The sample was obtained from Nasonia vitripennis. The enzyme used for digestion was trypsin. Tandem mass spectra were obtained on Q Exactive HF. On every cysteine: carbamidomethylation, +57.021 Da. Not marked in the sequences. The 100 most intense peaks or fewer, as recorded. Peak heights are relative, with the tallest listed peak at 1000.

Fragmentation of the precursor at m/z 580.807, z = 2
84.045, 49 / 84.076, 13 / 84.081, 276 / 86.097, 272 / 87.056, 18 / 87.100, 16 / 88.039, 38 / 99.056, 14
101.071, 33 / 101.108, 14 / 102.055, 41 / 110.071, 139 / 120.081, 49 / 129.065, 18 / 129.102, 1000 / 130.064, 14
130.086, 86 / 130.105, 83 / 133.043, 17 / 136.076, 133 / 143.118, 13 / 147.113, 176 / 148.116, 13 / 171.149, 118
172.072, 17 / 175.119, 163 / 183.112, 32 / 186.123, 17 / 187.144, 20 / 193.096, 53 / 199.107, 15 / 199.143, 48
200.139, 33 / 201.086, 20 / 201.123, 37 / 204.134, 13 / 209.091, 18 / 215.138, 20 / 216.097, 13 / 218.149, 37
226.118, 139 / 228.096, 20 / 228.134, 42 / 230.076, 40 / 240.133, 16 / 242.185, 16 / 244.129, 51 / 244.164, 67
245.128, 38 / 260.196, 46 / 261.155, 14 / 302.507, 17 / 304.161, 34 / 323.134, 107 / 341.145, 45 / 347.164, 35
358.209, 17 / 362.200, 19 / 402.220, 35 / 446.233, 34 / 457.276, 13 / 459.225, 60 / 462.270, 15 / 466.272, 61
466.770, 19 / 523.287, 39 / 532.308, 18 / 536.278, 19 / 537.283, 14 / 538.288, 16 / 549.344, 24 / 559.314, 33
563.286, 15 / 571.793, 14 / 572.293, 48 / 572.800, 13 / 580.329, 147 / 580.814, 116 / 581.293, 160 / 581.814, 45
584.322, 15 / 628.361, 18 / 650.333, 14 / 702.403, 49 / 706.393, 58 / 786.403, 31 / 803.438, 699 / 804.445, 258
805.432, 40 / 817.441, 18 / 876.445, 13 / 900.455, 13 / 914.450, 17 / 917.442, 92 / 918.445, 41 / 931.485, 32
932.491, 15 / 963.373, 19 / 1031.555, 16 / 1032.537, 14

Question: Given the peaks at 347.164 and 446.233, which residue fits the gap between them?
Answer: Subtraction gives 99.069, which matches the residue mass of valine (V) (99.068).

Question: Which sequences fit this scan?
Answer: DNKPFLVGDR [very strong]

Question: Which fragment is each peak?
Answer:
84.081  immonium K-NH3
86.097  immonium L/I
87.056  immonium N
87.100  immonium L/I 13C
88.039  a1
101.108  immonium K
120.081  immonium F
175.119  y1
230.076  b2
341.145  b3-NH3
347.164  y3
358.209  internal PFL
402.220  y7 2+
446.233  y4
457.276  internal PFLV
466.272  y8 2+
466.770  y8 2+ 13C
523.287  y9 2+
559.314  y5
571.793  precursor-H2O 2+
572.293  precursor-NH3 2+
572.800  precursor-NH3 2+ 13C
706.393  y6
786.403  y7-NH3
803.438  y7
804.445  y7 13C

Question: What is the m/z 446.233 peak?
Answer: The peak at m/z 446.233 belongs to y4, i.e. the last 4 residues (VGDR), charge 1+.

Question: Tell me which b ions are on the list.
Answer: b2.

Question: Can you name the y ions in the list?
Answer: y1, y3, y4, y5, y6, y7, y8 and y9.